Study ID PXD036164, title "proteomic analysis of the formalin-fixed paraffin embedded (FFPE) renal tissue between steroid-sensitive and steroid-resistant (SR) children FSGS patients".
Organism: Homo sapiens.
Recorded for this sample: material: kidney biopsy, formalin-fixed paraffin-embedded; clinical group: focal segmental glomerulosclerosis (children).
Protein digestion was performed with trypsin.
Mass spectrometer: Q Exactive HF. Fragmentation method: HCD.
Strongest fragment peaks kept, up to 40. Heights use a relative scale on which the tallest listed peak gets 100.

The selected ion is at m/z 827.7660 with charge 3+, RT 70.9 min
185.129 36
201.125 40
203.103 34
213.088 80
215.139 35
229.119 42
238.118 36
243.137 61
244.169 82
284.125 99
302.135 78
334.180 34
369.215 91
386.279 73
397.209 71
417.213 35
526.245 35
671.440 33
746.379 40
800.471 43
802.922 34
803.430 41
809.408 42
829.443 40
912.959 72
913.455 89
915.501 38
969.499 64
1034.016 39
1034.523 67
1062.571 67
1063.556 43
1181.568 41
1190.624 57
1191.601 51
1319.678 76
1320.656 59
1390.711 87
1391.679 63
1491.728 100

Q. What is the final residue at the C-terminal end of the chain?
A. Lysine (K).

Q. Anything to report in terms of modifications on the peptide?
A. Yes. Modification entry: methylation on K19.

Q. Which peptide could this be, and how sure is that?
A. ETAIELGYLTAEQFDEWVK(me)PK (confidence 85%)

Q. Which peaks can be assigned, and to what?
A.
1491.728  y12
284.125  b3-H2O
913.455  y15++ isotope
1390.711  y11
244.169  y2
213.088  b2-H2O
302.135  b3
1319.678  y10
386.279  y3
912.959  y15++
397.209  b4-H2O
1034.523  y17++ isotope
1062.571  y8
969.499  y16++
1190.624  y9
800.471  y6
803.430  y13++ isotope
746.379  y12++
1034.016  y17++
915.501  y7
185.129  y3-NH3++
526.245  b5-H2O
215.139  internal LT
203.103  a2
334.180  internal LGY
802.922  y13++

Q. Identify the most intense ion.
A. Peak at m/z 1491.728, assigned y12: the last 12 residues (TAEQFDEWVKPK), charge 1+.

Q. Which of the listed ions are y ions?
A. y2, y3, y6, y7, y8, y9, y10, y11, y12, y13, y15, y16 and y17.

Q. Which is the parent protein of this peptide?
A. Fumarate hydratase, mitochondrial (FH, P07954), residues 484 to 504.

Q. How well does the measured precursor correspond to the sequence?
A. Expected m/z 827.7564; deviation +11.5 ppm.